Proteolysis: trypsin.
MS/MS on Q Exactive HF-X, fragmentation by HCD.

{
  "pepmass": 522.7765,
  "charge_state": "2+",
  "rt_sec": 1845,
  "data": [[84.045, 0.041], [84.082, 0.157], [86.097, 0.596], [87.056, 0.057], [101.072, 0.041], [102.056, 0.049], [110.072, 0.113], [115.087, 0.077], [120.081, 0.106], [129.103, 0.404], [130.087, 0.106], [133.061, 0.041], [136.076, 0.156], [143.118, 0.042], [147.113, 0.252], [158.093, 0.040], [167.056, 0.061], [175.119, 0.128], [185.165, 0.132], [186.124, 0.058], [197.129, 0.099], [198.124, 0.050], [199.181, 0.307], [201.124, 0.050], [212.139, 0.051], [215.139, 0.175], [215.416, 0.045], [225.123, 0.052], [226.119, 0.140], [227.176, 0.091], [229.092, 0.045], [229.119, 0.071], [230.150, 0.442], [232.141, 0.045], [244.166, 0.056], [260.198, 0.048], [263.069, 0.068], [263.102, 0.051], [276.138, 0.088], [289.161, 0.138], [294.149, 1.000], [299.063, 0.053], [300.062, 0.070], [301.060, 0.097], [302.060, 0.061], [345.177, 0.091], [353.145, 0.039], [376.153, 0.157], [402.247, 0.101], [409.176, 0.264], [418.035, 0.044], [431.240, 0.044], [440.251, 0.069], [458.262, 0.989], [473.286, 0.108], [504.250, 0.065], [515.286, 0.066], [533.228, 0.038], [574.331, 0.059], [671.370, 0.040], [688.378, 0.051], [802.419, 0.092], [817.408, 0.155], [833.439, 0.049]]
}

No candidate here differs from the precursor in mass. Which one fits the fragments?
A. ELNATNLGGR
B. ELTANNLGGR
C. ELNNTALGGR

Option: C; peptide: ELNNTALGGR. The counts of b and y ions that match are 7 for A, 6 for B and 9 for C.

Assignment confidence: 0.99
Labelled peaks:
* 175.12 = y1 +R
* 232.14 = y2 +G
* 289.16 = y3 +G
* 402.25 = y4 +L
* 473.29 = y5 +A
* 574.33 = y6 +T
* 688.38 = y7 +N
* 802.42 = y8 +N
* 458.26 = y9++ +L
* 158.09 = y1-NH3
* 225.12 = b2-H2O
* 102.06 = a1
* 215.14 = a2
* 84.05 = Imm-E-H2O
* 86.10 = Imm-L/I
* 87.06 = Imm-N